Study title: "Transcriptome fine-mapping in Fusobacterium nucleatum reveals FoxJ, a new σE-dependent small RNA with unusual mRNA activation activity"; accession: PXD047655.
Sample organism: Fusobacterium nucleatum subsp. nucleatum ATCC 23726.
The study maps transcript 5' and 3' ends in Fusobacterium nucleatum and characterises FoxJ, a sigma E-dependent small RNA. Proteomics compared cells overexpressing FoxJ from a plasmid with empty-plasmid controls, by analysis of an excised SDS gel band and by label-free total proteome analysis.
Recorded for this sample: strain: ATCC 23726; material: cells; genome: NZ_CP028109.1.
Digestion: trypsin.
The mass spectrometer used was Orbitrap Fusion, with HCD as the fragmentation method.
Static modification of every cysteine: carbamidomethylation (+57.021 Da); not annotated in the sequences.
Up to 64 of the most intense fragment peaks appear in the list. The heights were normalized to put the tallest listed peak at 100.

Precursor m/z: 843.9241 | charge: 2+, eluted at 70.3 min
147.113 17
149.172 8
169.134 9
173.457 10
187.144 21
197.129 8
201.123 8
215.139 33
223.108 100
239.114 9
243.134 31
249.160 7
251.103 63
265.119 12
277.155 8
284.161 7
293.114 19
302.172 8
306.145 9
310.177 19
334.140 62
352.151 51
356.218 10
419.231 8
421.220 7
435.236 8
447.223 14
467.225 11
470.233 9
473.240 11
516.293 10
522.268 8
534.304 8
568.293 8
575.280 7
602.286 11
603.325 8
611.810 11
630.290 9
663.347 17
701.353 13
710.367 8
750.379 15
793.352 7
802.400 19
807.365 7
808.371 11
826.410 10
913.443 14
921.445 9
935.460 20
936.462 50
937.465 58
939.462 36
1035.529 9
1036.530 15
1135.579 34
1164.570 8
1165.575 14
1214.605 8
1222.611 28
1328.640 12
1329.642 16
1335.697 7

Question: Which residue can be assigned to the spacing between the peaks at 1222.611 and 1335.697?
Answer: gap=113.086; residue=leucine or isoleucine (L/I); residue mass=113.084

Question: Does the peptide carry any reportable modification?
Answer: No, there is none to report.

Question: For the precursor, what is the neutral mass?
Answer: (m/z − 1.00728) × 2 = 1685.834 Da.

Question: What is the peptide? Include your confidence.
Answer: SYTISPVHTVEYYK
Est. probability: 0.99

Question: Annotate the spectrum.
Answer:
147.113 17 y1
149.172 8 ?
169.134 9 PV-28 internal
173.457 10 ?
187.144 21 TI-28 internal
197.129 8 PV internal
201.123 8 IS internal
215.139 33 TI internal
223.108 100 a2
239.114 9 HT internal
243.134 31 ?
249.160 7 ?
251.103 63 b2
265.119 12 YT internal
277.155 8 ?
284.161 7 SPV internal
293.114 19 EY internal
302.172 8 TIS internal
306.145 9 ?
310.177 19 y2
334.140 62 b3-18
352.151 51 b3
356.218 10 ?
419.231 8 ?
421.220 7 SPVH internal
435.236 8 PVHT internal
447.223 14 b4-18
467.225 11 HTVE internal
470.233 9 y7^2
473.240 11 y3
516.293 10 ?
522.268 8 ?
534.304 8 PVHTV internal
568.293 8 y9^2
575.280 7 ?
602.286 11 y4
603.325 8 ?
611.810 11 y10^2
630.290 9 ?
663.347 17 PVHTVE internal
701.353 13 y5
710.367 8 y12-17^2
750.379 15 ?
793.352 7 ?
802.400 19 y6
807.365 7 ?
808.371 11 ?
826.410 10 ?
913.443 14 ?
921.445 9 y7-18
935.460 20 ?
936.462 50 ?
937.465 58 ?
939.462 36 y7
1035.529 9 ?
1036.530 15 ?
1135.579 34 y9
1164.570 8 ?
1165.575 14 ?
1214.605 8 b11
1222.611 28 y10
1328.640 12 ?
1329.642 16 ?
1335.697 7 y11

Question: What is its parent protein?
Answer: HMGL-like protein (oadA, D5RB19), residues 144 to 157.

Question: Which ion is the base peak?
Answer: You are looking at a2 at m/z 223.108, which corresponds to the first 2 residues (SY), charge 1+, minus CO.